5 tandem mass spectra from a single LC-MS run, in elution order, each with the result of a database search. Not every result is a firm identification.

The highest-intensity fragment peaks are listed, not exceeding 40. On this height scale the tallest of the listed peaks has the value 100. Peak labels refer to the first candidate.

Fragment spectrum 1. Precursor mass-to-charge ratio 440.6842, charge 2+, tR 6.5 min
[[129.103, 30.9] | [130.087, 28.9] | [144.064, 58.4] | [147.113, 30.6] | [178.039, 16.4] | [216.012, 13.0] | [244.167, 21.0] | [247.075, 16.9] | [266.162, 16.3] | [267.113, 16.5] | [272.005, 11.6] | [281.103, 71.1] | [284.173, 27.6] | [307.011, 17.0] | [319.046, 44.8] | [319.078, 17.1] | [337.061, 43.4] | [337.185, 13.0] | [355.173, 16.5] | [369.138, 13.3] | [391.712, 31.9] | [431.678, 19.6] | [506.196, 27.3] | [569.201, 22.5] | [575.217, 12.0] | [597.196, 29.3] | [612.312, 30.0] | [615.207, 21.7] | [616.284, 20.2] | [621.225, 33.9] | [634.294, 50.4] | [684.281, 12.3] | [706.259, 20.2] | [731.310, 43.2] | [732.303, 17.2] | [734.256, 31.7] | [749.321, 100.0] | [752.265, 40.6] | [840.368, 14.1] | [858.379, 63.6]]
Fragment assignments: 147.113: y1 +K, 284.173: y2 +H, 634.294: y5 +AQE(+21.98), 749.321: y6 +D, 247.075: b2 +MD, 597.196: b5 +AQE(+21.98), 734.256: b6 +H, 129.103: y1-H2O, 130.087: y1-NH3, 266.162: y2-H2O, 616.284: y5-H2O, 731.310: y6-H2O, 569.201: a5, 706.259: a6, 431.678: prec-H2O²⁺
Proposed peptides:
#1 MDAQEHK + a sodium ion in place of a proton (+21.982 Da) (site open) - high, 90%

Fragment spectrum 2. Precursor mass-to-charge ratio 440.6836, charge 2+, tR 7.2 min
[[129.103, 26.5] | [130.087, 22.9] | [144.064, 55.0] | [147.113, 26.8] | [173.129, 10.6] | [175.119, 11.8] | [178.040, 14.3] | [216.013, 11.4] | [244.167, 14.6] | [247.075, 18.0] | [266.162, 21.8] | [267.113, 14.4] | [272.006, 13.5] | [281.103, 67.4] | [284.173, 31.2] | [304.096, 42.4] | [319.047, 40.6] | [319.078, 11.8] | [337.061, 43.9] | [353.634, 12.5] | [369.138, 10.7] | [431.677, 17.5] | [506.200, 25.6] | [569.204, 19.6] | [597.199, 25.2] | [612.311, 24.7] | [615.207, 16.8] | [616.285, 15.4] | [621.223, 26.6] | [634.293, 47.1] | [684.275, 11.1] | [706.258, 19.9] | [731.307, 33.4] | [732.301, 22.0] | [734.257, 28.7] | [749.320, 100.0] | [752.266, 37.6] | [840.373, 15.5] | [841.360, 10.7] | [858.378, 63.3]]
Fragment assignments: 147.113: y1 +K, 284.173: y2 +H, 612.311: y5 +AQE, 749.320: y6 +D(+21.98), 597.199: b5, 734.257: b6 +H, 129.103: y1-H2O, 130.087: y1-NH3, 266.162: y2-H2O, 731.307: y6-H2O, 732.301: y6-NH3, 569.204: a5, 706.258: a6, 431.677: prec-H2O²⁺
Proposed peptides:
#1 MDAQEHK plus a sodium ion in place of a proton (+21.982 Da), site not determined - high, 90%

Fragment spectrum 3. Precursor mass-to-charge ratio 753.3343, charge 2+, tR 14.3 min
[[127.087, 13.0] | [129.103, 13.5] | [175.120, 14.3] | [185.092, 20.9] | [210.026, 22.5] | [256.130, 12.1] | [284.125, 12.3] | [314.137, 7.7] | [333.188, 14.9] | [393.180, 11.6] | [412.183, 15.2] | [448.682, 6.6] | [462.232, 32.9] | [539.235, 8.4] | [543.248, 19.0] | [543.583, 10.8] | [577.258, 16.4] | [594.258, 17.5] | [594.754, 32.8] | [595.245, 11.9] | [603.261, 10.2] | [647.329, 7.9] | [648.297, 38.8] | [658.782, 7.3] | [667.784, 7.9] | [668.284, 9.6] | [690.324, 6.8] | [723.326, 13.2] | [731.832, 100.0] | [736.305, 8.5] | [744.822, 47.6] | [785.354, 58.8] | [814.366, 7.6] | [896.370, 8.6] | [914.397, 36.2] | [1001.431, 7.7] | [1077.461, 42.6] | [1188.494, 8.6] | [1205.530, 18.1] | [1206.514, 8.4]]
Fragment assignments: 175.120: y1 +R, 333.188: y3 +AS, 462.232: y4 +E, 577.258: y5 +D, 648.297: y6 +A, 785.354: y7 +H, 393.180: y7²⁺, 914.397: y8 +E, 1077.461: y9 +Y, 539.235: y9²⁺, 1205.530: y10 +Q, 603.261: y10²⁺, 667.784: y11²⁺ +E, 1188.494: y10-NH3, 594.258: y10-H2O²⁺, 594.754: y10-NH3²⁺, 658.782: y11-H2O²⁺, 284.125: b2-NH3, 412.183: b3-NH3, 744.822: prec-NH3²⁺, 668.284: y11²⁺+i
Proposed peptides:
#1 (+43.01)-KEQYEHADEASR - moderate, 80%
#2 another sequence or form - very low, 20%

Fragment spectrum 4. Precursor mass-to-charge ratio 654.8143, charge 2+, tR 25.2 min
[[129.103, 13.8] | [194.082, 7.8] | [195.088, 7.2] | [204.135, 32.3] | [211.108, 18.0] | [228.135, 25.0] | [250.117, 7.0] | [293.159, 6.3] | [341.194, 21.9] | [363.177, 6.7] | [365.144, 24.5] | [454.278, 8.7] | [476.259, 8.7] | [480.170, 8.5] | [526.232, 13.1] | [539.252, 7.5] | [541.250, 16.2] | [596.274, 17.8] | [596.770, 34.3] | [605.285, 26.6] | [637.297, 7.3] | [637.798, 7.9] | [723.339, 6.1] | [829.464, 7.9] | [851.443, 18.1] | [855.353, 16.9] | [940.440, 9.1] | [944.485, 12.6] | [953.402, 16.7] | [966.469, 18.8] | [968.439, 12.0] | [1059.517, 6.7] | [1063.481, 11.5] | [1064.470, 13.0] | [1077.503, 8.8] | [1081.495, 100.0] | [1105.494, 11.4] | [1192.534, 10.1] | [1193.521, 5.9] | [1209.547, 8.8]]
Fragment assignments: 204.135: y2 +GK, 341.194: y3 +H, 454.278: y4 +I, 829.464: y7 +FVE, 944.485: y8 +D, 1081.495: y9 +D(+21.98), 541.250: y9²⁺, 1209.547: y10 +Q, 605.285: y10²⁺, 228.135: b2 +VQ, 365.144: b3 +D(+21.98), 480.170: b4 +D, 855.353: b7 +FVE, 968.439: b8 +I, 1105.494: b9 +H, 129.103: y1-H2O, 1063.481: y9-H2O, 1064.470: y9-NH3, 1192.534: y10-NH3, 596.274: y10-H2O²⁺, 596.770: y10-NH3²⁺, 211.108: b2-NH3, 940.440: a8, 1077.503: a9, 195.088: int HG
Proposed peptides:
#1 VQDDFVEIHGK and a sodium ion in place of a proton (+21.982 Da), position not fixed by the fragments - high, 90%

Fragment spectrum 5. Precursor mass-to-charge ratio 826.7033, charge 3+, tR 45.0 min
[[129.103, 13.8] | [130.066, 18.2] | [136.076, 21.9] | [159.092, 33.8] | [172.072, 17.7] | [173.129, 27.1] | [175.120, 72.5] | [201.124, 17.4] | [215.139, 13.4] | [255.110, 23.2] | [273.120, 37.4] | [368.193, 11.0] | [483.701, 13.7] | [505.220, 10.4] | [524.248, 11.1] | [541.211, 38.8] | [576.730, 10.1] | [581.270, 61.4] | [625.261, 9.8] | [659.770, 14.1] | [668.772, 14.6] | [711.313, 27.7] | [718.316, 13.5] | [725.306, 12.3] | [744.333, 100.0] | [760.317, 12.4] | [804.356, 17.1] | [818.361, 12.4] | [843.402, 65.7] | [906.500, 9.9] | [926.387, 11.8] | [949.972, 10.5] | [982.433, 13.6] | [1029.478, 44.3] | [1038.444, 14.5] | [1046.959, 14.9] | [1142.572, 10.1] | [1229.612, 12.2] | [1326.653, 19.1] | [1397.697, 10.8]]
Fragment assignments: 175.120: y1 +R, 524.248: y4 +FSD, 581.270: y5 +G, 744.333: y6 +Y, 843.402: y7 +V, 1029.478: y8 +W, 1142.572: y9 +L, 1229.612: y10 +S, 1326.653: y11 +P, 1397.697: y12 +A, 982.433: y17²⁺, 1046.959: y18²⁺ +E, 172.072: b2 +GN, 273.120: b3 +T, 1038.444: y18-NH3²⁺, 255.110: b3-H2O, 368.193: b4-H2O, 173.129: int SL-CO, 201.124: int SL, 215.139: int TI, 136.076: imm Y, 159.092: imm W
Proposed peptides:
#1 GNTIEIQGDDAPSLWVYGFSDR with a calcium ion in place of two protons (+37.947 Da); the site is not settled - high, 90%

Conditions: Species: Homo sapiens. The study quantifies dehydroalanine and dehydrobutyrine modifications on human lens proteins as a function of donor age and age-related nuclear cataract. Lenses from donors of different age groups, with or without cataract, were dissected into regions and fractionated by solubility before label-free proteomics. Lens regions homogenized and split into water-soluble, urea-soluble and urea-insoluble fractions; reduced, alkylated, trypsin-digested, STAGE-tip cleaned; nanoLC C18 90-min gradient, Q Exactive Plus, data-dependent HCD MS/MS. Recorded for this sample: material: lens fiber cells; extract: urea-insoluble fraction. Proteolysis: trypsin. Peptides were fragmented with HCD.